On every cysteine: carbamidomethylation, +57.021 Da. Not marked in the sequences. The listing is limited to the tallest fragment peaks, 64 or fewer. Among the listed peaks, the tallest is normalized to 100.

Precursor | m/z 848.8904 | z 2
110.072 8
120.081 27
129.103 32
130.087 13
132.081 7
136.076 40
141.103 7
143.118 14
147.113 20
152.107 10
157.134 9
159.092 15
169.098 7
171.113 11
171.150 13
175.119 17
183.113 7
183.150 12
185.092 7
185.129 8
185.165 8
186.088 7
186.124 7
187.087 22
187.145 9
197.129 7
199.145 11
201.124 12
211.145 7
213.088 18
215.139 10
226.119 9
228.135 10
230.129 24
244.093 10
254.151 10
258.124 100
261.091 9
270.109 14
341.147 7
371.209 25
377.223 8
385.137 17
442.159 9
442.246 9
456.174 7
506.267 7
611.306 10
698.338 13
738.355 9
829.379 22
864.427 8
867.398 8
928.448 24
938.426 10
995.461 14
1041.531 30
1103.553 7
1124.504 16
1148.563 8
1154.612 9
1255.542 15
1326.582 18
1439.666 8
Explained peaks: 129.103 (y1-H2O+), 130.087 (y1-NH3+), 147.113 (y1+), 159.092 (immonium W), 230.129 (a2+), 258.124 (b2+), 371.209 (b3+), 377.223 (y3+), 442.246 (b4+), 506.267 (y4+), 738.355 (y6+), 867.398 (y7+), 995.461 (y8+), 1124.504 (y9+), 1255.542 (y10+), 1326.582 (y11+), 1439.666 (y12+)
Candidate peptides:
#1 AWIAMEQETMEMVK	0.99
Monoisotopic mass: 1695.7670 Da; Mass error: -0.5 ppm; Share of listed intensity explained: 38%; Observed mass: 1695.766 Da

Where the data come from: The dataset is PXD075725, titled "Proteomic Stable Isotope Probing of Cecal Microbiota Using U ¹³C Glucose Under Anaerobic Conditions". Sample conditions: organism: mouse cecal microbiota; treatment: 100% U-13C glucose labelling; medium: deoxygenated M9 medium with 0.3 g/L sodium thioglycolate; setting: anaerobic incubation. Peptides were produced with trypsin as the protease. Instrument: Orbitrap Fusion Lumos, HCD.